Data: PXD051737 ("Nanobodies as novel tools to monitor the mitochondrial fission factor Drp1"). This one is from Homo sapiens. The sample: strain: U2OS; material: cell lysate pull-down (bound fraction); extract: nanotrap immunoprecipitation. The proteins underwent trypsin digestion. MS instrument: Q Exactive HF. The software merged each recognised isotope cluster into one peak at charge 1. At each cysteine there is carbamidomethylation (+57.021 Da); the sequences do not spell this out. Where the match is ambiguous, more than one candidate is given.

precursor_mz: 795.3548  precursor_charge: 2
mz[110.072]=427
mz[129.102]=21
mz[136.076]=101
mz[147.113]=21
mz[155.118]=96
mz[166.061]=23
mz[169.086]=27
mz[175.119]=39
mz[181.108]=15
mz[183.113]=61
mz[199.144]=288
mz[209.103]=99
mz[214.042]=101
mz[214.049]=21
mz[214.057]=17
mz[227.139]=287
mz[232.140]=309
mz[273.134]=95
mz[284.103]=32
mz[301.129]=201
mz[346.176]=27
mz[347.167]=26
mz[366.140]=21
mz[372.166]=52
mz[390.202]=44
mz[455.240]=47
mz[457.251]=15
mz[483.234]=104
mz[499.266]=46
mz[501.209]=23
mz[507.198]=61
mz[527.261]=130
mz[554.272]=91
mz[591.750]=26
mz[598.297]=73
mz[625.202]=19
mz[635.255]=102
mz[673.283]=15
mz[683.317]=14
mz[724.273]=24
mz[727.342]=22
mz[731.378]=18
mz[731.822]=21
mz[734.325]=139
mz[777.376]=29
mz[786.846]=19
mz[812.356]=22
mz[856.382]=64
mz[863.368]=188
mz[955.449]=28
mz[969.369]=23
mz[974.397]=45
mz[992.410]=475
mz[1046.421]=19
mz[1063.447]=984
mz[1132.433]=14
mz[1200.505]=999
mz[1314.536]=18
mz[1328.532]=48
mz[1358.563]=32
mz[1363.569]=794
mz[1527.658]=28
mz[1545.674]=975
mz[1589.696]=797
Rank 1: [Delta:H(2)C(2)]-TVYHAEEVQCDGR 80%
Peak assignments: y1 (175.12), y2 (232.14), y3 (347.17), y4 (507.20), y5 (635.26), y6 (734.33), y7 (863.37), y8 (992.41), y9 (1063.45), y10 (1200.51), y11 (1363.57), y12 2+ (731.82), b2 (227.14), b3 (390.20), b4 (527.26), b5 (598.30), b6 (727.34), b7 (856.38), b8 (955.45), b11 (1358.56), y8-H2O (974.40), y9-NH3 (1046.42), y10-H2O 2+ (591.75), y11-H2O 2+ (673.28), a2 (199.14), a4 (499.27), precursor-NH3 2+ (786.85), precursor (1589.70), internal-HA-CO (181.11), internal-HA (209.10), internal-YH-CO (273.13), internal-YH (301.13), internal-YHA (372.17), internal-YHAE (501.21), Imm-H (110.07), Imm-Y (136.08)